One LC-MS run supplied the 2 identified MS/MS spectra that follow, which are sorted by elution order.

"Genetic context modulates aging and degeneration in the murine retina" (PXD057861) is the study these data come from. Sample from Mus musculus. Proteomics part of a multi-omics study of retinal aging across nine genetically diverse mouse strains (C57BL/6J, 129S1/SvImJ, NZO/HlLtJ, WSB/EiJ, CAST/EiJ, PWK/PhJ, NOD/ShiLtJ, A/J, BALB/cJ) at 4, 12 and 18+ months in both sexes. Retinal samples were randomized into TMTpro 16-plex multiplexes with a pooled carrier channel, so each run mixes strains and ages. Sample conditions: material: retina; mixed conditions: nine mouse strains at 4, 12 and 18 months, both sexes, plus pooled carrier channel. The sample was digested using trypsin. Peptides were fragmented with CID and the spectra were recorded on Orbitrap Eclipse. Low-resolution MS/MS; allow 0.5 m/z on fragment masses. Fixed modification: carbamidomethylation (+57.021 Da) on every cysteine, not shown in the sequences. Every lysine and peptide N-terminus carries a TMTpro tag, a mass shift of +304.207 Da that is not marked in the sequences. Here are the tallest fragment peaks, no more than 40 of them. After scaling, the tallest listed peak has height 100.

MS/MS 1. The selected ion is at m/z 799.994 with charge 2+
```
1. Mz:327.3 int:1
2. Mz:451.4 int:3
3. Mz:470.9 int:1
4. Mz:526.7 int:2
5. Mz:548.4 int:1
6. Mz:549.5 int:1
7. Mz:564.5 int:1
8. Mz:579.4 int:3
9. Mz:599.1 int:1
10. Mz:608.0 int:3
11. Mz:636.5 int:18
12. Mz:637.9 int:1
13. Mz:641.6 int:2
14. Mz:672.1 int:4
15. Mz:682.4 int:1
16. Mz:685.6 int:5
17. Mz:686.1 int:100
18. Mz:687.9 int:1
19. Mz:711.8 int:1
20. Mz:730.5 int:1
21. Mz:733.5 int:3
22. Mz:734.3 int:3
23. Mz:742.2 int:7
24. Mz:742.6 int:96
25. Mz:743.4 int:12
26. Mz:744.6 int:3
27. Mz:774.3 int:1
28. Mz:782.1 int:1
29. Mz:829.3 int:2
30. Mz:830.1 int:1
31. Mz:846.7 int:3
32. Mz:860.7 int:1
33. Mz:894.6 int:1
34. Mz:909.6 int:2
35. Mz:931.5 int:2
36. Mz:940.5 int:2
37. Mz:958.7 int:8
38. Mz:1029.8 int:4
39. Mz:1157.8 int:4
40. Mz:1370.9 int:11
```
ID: LLGGVTIAQGGVLP
ID confidence: 0.90
Interpreted peaks:
  641.6 y7
  744.6 b5
  958.7 b7
  1029.8 b8
  1157.8 b9
  1370.9 b12

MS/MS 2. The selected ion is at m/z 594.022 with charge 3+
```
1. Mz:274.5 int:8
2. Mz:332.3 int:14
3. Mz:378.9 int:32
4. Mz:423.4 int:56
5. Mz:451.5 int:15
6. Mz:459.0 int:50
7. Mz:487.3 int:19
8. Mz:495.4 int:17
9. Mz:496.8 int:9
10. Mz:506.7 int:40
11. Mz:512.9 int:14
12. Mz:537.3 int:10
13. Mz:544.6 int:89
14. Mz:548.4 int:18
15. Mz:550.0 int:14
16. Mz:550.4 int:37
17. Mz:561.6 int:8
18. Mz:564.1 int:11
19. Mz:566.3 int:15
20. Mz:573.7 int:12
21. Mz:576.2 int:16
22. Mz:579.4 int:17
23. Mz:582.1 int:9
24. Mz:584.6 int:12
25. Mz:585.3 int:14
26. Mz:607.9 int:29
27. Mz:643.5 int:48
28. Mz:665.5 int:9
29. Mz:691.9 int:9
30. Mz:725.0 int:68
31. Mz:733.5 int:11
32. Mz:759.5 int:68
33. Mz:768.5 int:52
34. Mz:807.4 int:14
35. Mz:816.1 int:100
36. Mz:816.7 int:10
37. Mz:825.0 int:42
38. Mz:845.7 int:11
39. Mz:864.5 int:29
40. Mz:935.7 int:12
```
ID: VLVTGAAGQIAYSLL
ID confidence: 0.90
Source protein: Malate dehydrogenase, cytoplasmic (Mdh1, P14152)
Species: Mus musculus
Interpreted peaks:
  332.3 y3
  459.0 b7^2+
  487.3 b8^2+
  495.4 y4
  566.3 y5
  607.9 b10^2+
  643.5 b11^2+
  725.0 b12^2+
  759.5 b13-H2O^2+
  768.5 b13^2+
  807.4 y7
  816.1 b14-H2O^2+
  825.0 b14^2+
  845.7 b6
  864.5 y8
  935.7 y9